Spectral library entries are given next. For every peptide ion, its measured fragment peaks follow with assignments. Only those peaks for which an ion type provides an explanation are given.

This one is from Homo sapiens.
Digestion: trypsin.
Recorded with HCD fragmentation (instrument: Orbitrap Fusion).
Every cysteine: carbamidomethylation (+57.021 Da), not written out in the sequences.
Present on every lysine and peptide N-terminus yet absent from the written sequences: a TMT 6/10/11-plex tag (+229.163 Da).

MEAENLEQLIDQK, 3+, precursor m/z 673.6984
214.155 / 7 = int QL-CO
230.169 / 32 = cleaved tag
240.098 / 10 = int EQ-H2O
242.151 / 3 = int QL
243.134 / 5 = int LE
258.108 / 6 = int EQ
361.209 / 9 = b1
376.275 / 35 = y1
487.310 / 20 = y2-NH3
490.252 / 15 = b2
504.333 / 54 = y2
561.287 / 28 = b3
601.349 / 3 = y3-H2O
602.339 / 4 = y3-NH3
619.359 / 67 = y3
662.334 / 4 = a4
690.333 / 40 = b4
732.444 / 36 = y4
776.379 / 6 = a5
804.374 / 100 = b5
845.529 / 10 = y5
889.467 / 9 = a6
917.456 / 28 = b6
956.550 / 5 = y6-NH3
973.576 / 4 = y6
1046.500 / 36 = b7
1174.559 / 16 = b8
Posterior probability: 0.99

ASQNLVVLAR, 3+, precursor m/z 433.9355
158.092 / 13 = y1-NH3
171.149 / 10 = int VV-CO
175.118 / 42 = y1
185.128 / 5 = int LA
185.164 / 14 = int LV-CO
199.144 / 12 = int VV
213.159 / 13 = int LV
229.129 / 21 = y2-NH3
230.169 / 23 = cleaved tag
246.156 / 14 = y2
273.212 / 6 = a1
301.206 / 23 = b1
312.228 / 4 = int LVV
342.212 / 15 = y3-NH3
359.240 / 27 = y3
370.227 / 6 = b2-H2O
388.237 / 36 = b2
441.277 / 4 = y4-NH3
458.307 / 100 = y4
488.300 / 12 = a3
498.284 / 5 = b3-H2O
516.296 / 73 = b3
557.375 / 65 = y5
602.346 / 22 = a4
613.315 / 5 = b4-NH3
630.339 / 94 = b4
670.456 / 5 = y6
715.432 / 9 = a5
726.400 / 3 = b5-NH3
743.419 / 11 = b5
784.493 / 3 = y7
Posterior probability: 0.99